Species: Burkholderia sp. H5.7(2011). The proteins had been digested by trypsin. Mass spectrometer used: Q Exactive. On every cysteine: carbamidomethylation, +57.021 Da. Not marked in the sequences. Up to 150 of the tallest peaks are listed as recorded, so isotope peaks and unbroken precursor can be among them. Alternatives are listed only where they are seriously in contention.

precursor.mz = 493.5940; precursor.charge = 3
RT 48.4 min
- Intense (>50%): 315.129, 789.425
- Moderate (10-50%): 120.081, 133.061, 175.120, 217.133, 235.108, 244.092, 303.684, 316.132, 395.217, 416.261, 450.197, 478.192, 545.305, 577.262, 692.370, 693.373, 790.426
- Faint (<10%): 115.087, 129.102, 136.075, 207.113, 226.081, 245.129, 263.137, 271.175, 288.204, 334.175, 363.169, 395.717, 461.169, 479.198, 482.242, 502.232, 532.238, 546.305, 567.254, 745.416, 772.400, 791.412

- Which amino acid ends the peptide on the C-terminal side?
  That is arginine (R).

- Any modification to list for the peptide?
  Negative.

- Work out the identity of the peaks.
  m/z 120.081: imm F
m/z 136.075: imm Y
m/z 175.120: y1
m/z 207.113: internal AY-CO
m/z 217.133: internal PF-CO
m/z 226.081: b2-H2O
m/z 235.108: internal AY
m/z 244.092: b2
m/z 245.129: internal PF
m/z 263.137: internal YV
m/z 271.175: y2-NH3
m/z 288.204: y2
m/z 315.129: b3
m/z 316.132: b3 M+1
m/z 334.175: internal AYV
m/z 363.169: internal QAY
m/z 395.217: y6++
m/z 395.717: y6++ M+1
m/z 416.261: y3
m/z 450.197: a4
m/z 461.169: b4-NH3
m/z 478.192: b4
m/z 479.198: b4 M+1
m/z 502.232: internal PFEQ
m/z 545.305: y4
m/z 546.305: y4 M+1
m/z 577.262: b5
m/z 692.370: y5
m/z 693.373: y5 M+1
m/z 772.400: y6-NH3
m/z 789.425: y6
m/z 790.426: y6 M+1

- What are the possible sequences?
  DQAYVIPFEQLR
Certainty: very high